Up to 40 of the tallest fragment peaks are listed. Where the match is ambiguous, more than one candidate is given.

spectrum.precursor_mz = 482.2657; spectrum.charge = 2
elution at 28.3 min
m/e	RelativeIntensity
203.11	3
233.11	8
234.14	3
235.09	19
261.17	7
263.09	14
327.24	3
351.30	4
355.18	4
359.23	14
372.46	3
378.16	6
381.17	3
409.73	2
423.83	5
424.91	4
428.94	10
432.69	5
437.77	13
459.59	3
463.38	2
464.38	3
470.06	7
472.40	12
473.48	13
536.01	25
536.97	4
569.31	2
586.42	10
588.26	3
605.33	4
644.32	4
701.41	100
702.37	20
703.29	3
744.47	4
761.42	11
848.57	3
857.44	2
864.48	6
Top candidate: VYDNIRIA - 0.99
Modified residues: none
Elemental formula: C43H70N12O13
Precursor mass error: -1.7 ppm
Share of listed intensity explained: 73%
Bond coverage: 7 of 7
Species: Bacillus subtilis
Peak identities: 203.11 (y2+), 359.23 (y3+), 472.40 (y4+), 586.42 (y5+), 701.41 (y6+), 351.30 (y6++), 864.48 (y7+), 263.09 (b2+), 378.16 (b3+), 605.33 (b5+), 761.42 (b6+), 437.77 (b7++), 569.31 (y5-NH3+), 588.26 (b5-NH3+), 744.47 (b6-NH3+), 857.44 (b7-NH3+), 428.94 (b7-H2O++), 235.09 (a2+), 473.48 (precursor-H2O++), 702.37 (y6+ isotope)

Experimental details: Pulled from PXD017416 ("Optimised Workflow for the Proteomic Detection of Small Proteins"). The sample analysed here came from Bacillus subtilis subsp. subtilis str. 168. Sample details: strain: 168 trp+; material: cells (intracellular proteins); extract: Lys-C digest; method: LTQ Orbitrap Elite, CID. MS/MS fragmentation: CID. MS2 resolution: low (0.5 m/z tolerance).